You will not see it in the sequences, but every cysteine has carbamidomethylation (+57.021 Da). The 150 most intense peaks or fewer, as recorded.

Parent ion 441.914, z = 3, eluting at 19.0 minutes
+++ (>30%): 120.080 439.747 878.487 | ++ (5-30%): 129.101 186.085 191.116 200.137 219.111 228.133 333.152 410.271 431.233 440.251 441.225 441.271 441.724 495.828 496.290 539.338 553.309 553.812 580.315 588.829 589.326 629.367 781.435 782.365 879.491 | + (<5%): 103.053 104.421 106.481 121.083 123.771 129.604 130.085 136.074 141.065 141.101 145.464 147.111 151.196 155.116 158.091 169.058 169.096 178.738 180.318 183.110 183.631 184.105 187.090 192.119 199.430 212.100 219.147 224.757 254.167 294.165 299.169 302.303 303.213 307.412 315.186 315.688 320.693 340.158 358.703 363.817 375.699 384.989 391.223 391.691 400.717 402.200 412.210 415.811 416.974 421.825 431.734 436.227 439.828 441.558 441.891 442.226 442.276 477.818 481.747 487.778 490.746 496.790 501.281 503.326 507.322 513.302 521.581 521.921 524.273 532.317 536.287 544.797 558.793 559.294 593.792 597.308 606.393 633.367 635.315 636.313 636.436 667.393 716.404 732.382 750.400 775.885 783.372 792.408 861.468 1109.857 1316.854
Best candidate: FANLPNQVHRK
Est. probability: 99%
Intensity explained: 71%
Cleavages seen: 9 of 10
Order not fixed by the main ion series: V8-H9
Peak assignments:
y1	147.11
y2	303.21
y4	539.34
y5	667.39
y6	781.44
y6^2	391.22
y7	878.49
y7^2	439.75
y8^2	496.29
y9^2	553.31
y10^2	588.83
b2	219.11
b3	333.15
y1-H2O	129.10
y1-NH3	130.09
y7-NH3	861.47
y7-NH3^2	431.23
y8-NH3^2	487.78
y9-NH3^2	544.80
a2	191.12
internal AN-CO	158.09
internal PN-CO	184.11
internal AN	186.09
internal NL-CO	200.14
internal PN	212.10
internal NL	228.13
internal HR	294.17
internal ANL	299.17
internal PNQ	340.16
internal PNQVHR	732.38
imm F	120.08
imm F M+1	121.08
internal AN M+1	187.09
a2 M+1	192.12
y7-NH3^2 M+1	431.73
y7^2 M+1	440.25
y8^2 M+1	496.79
y9^2 M+1	553.81
y10^2 M+1	589.33
y7 M+1	879.49

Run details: The sample derives from Homo sapiens. MS/MS fragmentation: HCD.